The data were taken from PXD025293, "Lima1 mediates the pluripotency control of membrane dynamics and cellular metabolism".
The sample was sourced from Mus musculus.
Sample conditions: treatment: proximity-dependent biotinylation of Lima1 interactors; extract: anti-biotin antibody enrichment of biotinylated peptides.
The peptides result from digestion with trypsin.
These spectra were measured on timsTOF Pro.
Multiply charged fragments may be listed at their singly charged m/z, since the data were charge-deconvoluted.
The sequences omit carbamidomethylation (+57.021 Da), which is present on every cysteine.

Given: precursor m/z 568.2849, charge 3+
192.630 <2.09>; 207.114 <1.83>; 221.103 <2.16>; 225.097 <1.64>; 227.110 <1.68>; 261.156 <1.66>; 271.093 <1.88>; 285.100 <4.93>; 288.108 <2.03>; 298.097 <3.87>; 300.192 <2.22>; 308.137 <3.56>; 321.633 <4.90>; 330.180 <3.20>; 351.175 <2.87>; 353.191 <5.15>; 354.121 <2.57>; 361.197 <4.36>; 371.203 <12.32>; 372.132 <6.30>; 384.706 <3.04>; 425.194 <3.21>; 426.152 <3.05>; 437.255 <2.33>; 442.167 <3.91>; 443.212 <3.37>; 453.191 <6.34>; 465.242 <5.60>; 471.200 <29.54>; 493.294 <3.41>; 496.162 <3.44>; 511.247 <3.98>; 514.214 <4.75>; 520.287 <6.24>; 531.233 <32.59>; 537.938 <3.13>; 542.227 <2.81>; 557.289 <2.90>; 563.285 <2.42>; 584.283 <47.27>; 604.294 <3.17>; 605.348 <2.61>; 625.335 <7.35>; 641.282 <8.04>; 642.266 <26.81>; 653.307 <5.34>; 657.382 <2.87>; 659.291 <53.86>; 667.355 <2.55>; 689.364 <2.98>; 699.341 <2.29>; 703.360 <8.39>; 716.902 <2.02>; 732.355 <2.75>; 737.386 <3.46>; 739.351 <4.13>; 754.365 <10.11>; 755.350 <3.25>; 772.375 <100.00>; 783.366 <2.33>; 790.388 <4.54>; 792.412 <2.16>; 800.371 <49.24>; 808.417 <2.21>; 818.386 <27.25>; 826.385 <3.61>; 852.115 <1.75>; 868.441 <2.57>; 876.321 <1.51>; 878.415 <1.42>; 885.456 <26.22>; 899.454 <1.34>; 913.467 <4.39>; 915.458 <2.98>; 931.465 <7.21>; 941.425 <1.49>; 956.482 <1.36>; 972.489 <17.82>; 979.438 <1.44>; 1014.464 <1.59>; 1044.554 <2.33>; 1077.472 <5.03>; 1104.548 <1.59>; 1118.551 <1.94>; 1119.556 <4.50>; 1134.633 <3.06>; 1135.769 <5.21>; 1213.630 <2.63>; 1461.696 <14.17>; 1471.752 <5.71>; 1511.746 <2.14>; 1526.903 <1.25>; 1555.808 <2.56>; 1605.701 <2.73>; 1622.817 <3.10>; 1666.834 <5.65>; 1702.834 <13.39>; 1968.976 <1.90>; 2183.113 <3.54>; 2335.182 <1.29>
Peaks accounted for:
ion	m/z
y6+	772.375
y5+	659.291
b7-H2O+	800.371
b5+	584.283
y4+	531.233
b4+	471.200
b7+	818.386
y5-NH3+	642.266
y7+	885.456
y8+	972.489
precursor+	1702.834
y3+	371.203
y6-H2O+	754.365
y5-H2O+	641.282
b8+	931.465
b4-H2O+	453.191
b3+	372.132
b5-CH4SO+	520.287
y3-H2O+	353.191
b2+	285.100
y5-NH3++	321.633
a7+	790.388
y9+	1119.556
b8-H2O+	913.467
int. CH	298.097
y6-NH3+	755.350
int. QCH	426.152
y7-NH3+	868.441
b3-H2O+	354.121
y13+	1555.808
b6-CH4SO+	667.355
b9+	1044.554
int. SVL	300.192
b2-CH4SO+	221.103
int. HS	225.097
Best candidate: M[+15.9949]HSVLFSILQCHSK
Probability: 0.99
Formula: C74H119N21O21S2
Calculated mass: 1701.8331 Da
Share of listed intensity explained: 72%
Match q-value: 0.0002
Species: Mus musculus